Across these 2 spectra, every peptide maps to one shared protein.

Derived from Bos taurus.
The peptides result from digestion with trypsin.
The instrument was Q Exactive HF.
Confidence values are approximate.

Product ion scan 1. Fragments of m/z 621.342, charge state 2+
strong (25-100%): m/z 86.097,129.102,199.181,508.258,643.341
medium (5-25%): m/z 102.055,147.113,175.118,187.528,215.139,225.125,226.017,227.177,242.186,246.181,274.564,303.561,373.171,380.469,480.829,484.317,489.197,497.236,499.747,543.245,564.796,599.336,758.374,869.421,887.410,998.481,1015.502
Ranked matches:
1. LLKEDPGNEVK | 99%
Fragment assignments: 86.097 immonium L/I, 102.055 immonium E, 129.102 y1-H2O, 147.113 y1, 199.181 a2, 227.177 b2, 242.186 internal LK, 246.181 y2, 373.171 internal KED, 484.317 b4, 497.236 internal PGNEV, 499.747 y9-NH3^2+, 508.258 y9^2+, 564.796 y10^2+, 599.336 b5, 643.341 y6, 758.374 y7, 887.410 y8, 998.481 y9-NH3, 1015.502 y9

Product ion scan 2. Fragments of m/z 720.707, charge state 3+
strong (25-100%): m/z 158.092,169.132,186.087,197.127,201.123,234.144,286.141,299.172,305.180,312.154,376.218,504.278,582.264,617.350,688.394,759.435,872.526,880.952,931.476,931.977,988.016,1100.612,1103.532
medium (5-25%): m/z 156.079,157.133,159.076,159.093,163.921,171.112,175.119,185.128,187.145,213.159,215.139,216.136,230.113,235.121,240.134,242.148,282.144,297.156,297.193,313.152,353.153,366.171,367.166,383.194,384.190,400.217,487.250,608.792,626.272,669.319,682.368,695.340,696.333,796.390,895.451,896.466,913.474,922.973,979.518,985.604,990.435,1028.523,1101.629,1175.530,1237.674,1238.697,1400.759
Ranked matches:
1. NALTTQMYHDIIAALQAASK | 99%
Fragment assignments: 157.133 internal AL-CO, 158.092 a2, 159.076 internal AS, 185.128 internal AL, 186.087 b2, 187.145 internal LT-CO, 197.127 internal LT-H2O, 215.139 internal LT, 216.136 y2-H2O, 230.113 internal TQ, 234.144 y2, 242.148 internal LQ, 282.144 b3-NH3, 299.172 b3, 305.180 y3, 376.218 y4, 383.194 b4-NH3, 400.217 b4, 487.250 y5-NH3, 504.278 y5, 617.350 y6, 688.394 y7, 759.435 y8, 872.526 y9, 880.952 y16^2+, 922.973 y17-NH3^2+, 931.476 y17^2+, 931.977 y17^2+ M+1, 979.518 y18-NH3^2+, 985.604 y10, 988.016 y18^2+, 1100.612 y11, 1175.530 b10, 1237.674 y12, 1400.759 y13

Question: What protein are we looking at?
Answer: Enoyl-CoA delta isomerase 2 (ECI2, A0AAA9TZC7).

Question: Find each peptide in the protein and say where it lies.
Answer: LLKEDPGNEVK (51-61), NALTTQMYHDIIAALQAASK (161-180).

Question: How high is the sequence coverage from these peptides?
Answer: 31 of the 454 residues, or 7%.